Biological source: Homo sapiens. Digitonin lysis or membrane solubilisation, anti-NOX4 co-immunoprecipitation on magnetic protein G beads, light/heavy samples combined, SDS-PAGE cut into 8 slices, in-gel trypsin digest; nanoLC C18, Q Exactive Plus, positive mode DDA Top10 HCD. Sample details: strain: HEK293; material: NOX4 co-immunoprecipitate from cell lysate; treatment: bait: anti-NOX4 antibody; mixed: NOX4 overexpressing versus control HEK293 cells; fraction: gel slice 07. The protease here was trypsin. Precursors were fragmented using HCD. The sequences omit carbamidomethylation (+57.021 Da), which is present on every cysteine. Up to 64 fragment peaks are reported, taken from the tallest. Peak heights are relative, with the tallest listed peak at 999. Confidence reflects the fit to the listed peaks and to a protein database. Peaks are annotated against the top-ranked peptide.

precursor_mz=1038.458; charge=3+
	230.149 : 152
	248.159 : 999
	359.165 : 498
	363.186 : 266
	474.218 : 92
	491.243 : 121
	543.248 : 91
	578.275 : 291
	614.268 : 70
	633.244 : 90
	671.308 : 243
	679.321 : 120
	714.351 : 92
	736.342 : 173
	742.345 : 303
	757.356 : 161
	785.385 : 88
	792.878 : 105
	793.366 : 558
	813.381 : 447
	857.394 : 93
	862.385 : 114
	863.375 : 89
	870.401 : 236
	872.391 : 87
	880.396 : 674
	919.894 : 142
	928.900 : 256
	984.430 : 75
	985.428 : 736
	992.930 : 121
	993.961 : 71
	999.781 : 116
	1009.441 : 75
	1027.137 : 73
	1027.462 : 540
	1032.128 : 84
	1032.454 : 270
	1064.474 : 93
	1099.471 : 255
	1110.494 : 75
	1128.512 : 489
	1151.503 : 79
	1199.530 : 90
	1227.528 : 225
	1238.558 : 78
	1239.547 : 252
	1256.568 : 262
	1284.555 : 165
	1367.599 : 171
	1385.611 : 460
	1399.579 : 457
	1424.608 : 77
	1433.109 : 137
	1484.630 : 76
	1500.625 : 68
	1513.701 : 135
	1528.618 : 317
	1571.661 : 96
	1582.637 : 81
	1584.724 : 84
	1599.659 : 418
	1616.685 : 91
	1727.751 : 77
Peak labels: y2+ (248.159), y3+ (363.186), y4+ (491.243), y5+ (578.275), y6+ (679.321), y7+ (736.342), y8+ (793.366), y9+ (880.396), y10+ (1027.462), y11+ (1128.512), y12+ (1256.568), y13+ (1385.611), y14+ (1513.701), y14++ (757.356), y15++ (792.878), y16++ (857.394), y20++ (1064.474), y29+++ (999.781), b3+ (359.165), b5+ (543.248), b6+ (671.308), b7+ (742.345), b8+ (813.381), b9+ (870.401), b10+ (985.428), b11+ (1099.471), b12+ (1227.528), b12++ (614.268), b13+ (1284.555), b14+ (1399.579), b15+ (1528.618), b16+ (1599.659), b17+ (1727.751), b18++ (928.900), b19++ (992.930), b28++ (1433.109), y2-H2O+ (230.149), y4-NH3+ (474.218), y9-H2O+ (862.385), y9-NH3+ (863.375), y11-H2O+ (1110.494), y12-H2O+ (1238.558), y12-NH3+ (1239.547), y13-H2O+ (1367.599), b16-NH3+ (1582.637), b18-H2O++ (919.894), b22-H2O++ (1151.503), a7+ (714.351), a8+ (785.385), a12+ (1199.530), a15+ (1500.625), a16+ (1571.661), parent-H2O+++ (1032.128), parent-NH3+++ (1032.454)
Assignment: DSRPSQAAGDNQGDEAKEQTFSGGTSQDTK with an M+1 precursor, probability 90%
PTMs: none | Elemental formula: C123H194N40O55 | Monoisotopic mass: 3111.3613 Da | Bond coverage: 26 of 29 | Taxon: Homo sapiens | Neutral mass: 3112.352 Da (M+1 peak)